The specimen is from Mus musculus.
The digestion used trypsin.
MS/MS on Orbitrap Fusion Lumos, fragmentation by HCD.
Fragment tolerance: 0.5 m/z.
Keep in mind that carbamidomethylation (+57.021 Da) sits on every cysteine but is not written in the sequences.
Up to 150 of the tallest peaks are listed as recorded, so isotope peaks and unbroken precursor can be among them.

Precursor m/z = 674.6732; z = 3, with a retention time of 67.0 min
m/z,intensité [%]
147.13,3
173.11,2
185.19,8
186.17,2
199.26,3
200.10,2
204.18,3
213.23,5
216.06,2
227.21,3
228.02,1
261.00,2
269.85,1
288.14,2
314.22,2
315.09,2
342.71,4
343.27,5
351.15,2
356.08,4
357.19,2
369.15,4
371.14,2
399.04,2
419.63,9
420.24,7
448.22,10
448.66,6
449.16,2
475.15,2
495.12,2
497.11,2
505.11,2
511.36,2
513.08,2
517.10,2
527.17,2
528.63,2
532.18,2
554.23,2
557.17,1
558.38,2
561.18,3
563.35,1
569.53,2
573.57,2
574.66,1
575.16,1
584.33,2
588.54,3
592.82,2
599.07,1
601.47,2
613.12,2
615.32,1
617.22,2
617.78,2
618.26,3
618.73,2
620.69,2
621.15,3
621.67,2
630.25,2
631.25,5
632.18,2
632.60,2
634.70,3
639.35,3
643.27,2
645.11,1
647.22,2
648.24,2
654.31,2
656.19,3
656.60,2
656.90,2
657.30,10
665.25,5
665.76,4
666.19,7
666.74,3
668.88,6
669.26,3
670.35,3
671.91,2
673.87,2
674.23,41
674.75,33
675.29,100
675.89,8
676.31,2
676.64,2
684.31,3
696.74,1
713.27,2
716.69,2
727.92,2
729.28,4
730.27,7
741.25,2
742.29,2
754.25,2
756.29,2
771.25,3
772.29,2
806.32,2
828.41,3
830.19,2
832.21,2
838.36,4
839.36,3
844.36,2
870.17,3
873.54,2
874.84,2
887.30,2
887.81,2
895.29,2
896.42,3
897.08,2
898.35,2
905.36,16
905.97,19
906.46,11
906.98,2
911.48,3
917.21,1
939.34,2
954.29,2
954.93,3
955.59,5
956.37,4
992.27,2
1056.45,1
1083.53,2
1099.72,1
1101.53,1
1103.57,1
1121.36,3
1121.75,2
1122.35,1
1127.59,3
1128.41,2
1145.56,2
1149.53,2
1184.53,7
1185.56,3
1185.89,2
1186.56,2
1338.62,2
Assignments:
185.19 → a_2 or y_3^2
213.23 → b_2
369.15 → y_3
419.63 → y_8^2
448.22 → y_9^2
592.82 → b_12^2
668.88 → precursor-H2O^3
684.31 → y_6
741.25 → y_7
838.36 → y_8
839.36 → y_8+i
870.17 → y_17^2
895.29 → y_9
905.36 → y_18^2
939.34 → b_9
954.93 → y_19^2
1083.53 → y_11
1127.59 → b_11
1128.41 → b_11+i
1184.53 → b_12
1185.56 → b_12+i
1338.62 → b_14
Top hit: IVAERPGTN[Deamidated]STGPGPM[Oxidation]APPR
Confidence: 95%
Monoisotopic mass: 2021.0000 Da
Precursor error: -1.1 ppm
Share of listed intensity explained: 17%
Cleavages seen: 9 of 19
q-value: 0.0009
Protein: Transcription intermediary factor 1-beta (Trim28, Q62318)
Position in protein: 409-428
Species: Mus musculus